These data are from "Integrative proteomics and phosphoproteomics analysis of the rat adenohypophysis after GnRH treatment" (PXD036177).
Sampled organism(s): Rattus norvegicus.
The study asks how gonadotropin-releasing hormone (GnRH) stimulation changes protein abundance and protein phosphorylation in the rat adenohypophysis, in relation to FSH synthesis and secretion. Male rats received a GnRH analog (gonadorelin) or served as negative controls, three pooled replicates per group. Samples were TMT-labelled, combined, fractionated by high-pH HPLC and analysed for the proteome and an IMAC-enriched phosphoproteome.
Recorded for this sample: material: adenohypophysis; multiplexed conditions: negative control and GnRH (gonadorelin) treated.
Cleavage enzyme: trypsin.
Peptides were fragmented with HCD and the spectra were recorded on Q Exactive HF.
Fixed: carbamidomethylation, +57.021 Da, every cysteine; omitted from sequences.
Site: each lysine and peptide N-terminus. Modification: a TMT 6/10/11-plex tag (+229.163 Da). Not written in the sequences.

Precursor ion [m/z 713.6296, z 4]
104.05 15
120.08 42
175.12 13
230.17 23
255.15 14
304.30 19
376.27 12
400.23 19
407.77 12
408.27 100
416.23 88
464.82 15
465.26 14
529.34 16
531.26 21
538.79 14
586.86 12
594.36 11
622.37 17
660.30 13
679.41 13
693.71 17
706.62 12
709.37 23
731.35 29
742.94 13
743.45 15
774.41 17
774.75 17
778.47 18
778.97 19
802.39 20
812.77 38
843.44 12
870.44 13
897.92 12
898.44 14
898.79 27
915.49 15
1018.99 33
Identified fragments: 175.12 (y(1)), 416.23 (y(4)), 531.26 (y(5)), 660.30 (y(6)), 897.92 (y(16) 2+), 1018.99 (y(18) 2+), 408.27 (b(3) 2+), 464.82 (b(4) 2+), 529.34 (b(5) 2+), 622.37 (b(7) 2+), 742.94 (b(9) 2+), 778.47 (b(10) 2+), 255.15 (y(2)-NH3), 709.37 (precursor-NH3 4+), 104.05 (Imm-M), 230.17 (cleaved tag), 743.45 (b(9) 2+ M+1), 778.97 (b(10) 2+ M+1)
Match: LKDLEEGIQALMQELEDGSPR, carrying a sodium ion in place of a proton (+21.982 Da) at an undetermined site
Posterior probability: 90%
Other candidates: none close
From protein: Somatotropin (Gh1, P01244)
Residues: 138-158
Protein's organism: Rattus norvegicus